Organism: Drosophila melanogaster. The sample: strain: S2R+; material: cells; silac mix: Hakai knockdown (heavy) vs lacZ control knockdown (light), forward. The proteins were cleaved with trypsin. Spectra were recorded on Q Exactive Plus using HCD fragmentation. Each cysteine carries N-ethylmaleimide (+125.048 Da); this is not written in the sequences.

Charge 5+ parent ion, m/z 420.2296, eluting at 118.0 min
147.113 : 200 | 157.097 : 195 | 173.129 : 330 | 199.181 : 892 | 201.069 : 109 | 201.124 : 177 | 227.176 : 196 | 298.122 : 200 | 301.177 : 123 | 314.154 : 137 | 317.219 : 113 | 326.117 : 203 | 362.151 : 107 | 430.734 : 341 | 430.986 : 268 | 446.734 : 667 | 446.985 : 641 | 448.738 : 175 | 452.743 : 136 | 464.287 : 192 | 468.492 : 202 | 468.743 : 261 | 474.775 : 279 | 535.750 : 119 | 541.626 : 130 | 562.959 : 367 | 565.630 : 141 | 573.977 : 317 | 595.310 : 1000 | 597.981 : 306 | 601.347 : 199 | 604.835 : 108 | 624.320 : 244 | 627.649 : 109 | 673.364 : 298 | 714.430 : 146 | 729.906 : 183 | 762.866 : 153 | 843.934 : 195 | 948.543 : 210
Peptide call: LLSPCLHM[Oxidation]LPHLHFGLK
Est. probability: 99%
Mods: oxidation on M8
Elemental formula: C98H153N25O22S2
Error: +2.5 ppm
Explained intensity: 56%
Cleavages seen: 12 of 16
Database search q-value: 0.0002
Measured neutral mass: 2096.112 Da
Residues the ladder does not order: M8-L9, P10-H11, G15-L16
Fragment annotation:
147.113 → y1
173.129 → LS-CO internal
199.181 → a2
201.124 → LS internal
227.176 → b2
298.122 → PC-CO internal
301.177 → y5^2
317.219 → y3
326.117 → PC internal
464.287 → y4
474.775 → y8^2
562.959 → y13^3
595.310 → y14^3
601.347 → y5
604.835 → y10^2
624.320 → y15^3
673.364 → y11^2
714.430 → y6
729.906 → y12^2
843.934 → y13^2
948.543 → y8